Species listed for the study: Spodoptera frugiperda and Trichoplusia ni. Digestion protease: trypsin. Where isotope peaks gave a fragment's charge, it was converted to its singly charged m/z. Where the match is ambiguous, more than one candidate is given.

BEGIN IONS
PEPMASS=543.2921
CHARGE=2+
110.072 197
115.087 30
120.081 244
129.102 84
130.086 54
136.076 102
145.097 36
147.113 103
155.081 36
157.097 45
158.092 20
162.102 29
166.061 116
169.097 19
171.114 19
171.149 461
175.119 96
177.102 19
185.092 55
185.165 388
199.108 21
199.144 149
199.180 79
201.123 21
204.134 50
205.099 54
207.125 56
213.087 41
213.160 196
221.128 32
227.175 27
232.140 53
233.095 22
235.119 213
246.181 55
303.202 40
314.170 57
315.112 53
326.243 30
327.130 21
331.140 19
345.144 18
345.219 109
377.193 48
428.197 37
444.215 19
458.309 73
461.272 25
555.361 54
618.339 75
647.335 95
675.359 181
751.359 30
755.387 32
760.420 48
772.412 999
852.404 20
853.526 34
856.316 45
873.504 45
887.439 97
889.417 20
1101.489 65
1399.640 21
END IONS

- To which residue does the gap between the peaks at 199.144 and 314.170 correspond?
  Here the gap is 115.026, a match for aspartate (D) with its residue mass of 115.027.

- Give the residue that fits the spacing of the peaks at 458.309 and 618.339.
  Gap 160.030: cysteine (C) with carbamidomethylation, residue mass 160.031.

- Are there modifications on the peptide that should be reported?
  Yes. Present: carbamidomethylation on C6.

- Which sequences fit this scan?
  VVDPGC(cam)LLGR
P(correct): 99%

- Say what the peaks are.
  155.081 (PG internal) | 158.092 (y1-NH3) | 171.114 (LG internal) | 171.149 (a2) | 175.119 (y1) | 185.092 (DP-CO internal) | 199.144 (b2) | 199.180 (LL-CO internal) | 213.087 (DP internal) | 227.175 (LL internal) | 232.140 (y2) | 314.170 (b3) | 315.112 (PGC(cam) internal) | 428.197 (PGC(cam)L internal) | 458.309 (y4) | 618.339 (y5) | 675.359 (y6) | 755.387 (y7-NH3) | 772.412 (y7) | 887.439 (y8)

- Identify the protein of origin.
  Erythroid differentiation-related factor 1 (LOC118270319, A0A9R0D6K7, Spodoptera frugiperda), residues 766 to 775 (not unique: other genes encoding it, 1).

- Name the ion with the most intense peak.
  Peak at m/z 772.412, assigned y7: the last 7 residues (PGCLLGR), charge 1+.

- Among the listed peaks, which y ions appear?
  y1, y2, y4, y5, y6, y7 and y8.